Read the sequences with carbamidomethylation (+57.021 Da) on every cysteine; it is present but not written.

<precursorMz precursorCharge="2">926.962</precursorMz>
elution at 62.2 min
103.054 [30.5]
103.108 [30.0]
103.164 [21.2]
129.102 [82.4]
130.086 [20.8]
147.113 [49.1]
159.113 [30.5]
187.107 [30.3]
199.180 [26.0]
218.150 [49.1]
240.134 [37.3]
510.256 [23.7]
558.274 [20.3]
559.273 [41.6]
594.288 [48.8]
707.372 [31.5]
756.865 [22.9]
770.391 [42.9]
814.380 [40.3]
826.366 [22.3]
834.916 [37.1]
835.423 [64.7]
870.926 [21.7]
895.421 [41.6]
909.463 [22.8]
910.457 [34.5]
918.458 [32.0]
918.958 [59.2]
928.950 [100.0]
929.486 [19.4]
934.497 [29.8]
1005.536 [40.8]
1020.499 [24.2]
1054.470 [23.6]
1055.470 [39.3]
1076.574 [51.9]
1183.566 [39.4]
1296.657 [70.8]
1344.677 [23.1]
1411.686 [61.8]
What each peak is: 147.11 y1 +K, 218.15 y2 +A, 510.26 y4 +YE, 826.37 y7 +NSD, 1054.47 y9 +EV, 558.27 b5, 129.10 y1-18, 130.09 y1-17, 199.18 a2, 918.46 precursor-17^2, 918.96 precursor-17^2 iso1
Suggested sequence: ILDDTLKEVNSDYEAK
Confidence in the match: strong, 90%
Chemical formula: C80H129N19O31
Calculated monoisotopic mass: 1851.9102 Da
Bonds covered: 6 of 15
Measured neutral mass: 1851.909 Da

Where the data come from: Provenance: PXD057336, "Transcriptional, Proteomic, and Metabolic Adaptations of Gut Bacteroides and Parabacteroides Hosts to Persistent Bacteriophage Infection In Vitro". The digestion used trypsin. Data were collected with HCD fragmentation on Orbitrap Exploris 480.